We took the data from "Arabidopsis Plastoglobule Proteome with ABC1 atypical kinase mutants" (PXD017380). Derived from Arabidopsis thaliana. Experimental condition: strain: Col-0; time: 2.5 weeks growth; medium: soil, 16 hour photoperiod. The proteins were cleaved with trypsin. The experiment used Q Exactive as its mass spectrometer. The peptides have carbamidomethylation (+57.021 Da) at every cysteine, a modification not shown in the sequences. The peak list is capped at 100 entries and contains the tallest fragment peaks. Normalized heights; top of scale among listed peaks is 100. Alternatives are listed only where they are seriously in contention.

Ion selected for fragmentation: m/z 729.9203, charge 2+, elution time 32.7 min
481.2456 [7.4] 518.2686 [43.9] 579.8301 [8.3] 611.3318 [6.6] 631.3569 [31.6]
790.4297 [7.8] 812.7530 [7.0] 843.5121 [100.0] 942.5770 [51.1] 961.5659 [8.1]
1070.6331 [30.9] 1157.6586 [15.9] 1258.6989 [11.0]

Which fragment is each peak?
518.2686 = y5, 631.3569 = y6 +I, 843.5121 = y8 +LV, 942.5770 = y9 +V, 1070.6331 = y10 +Q, 1157.6586 = y11 +S, 1258.6989 = y12 +T

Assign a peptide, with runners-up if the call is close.
  VTTSQVLVIGATNR (prob. 99%)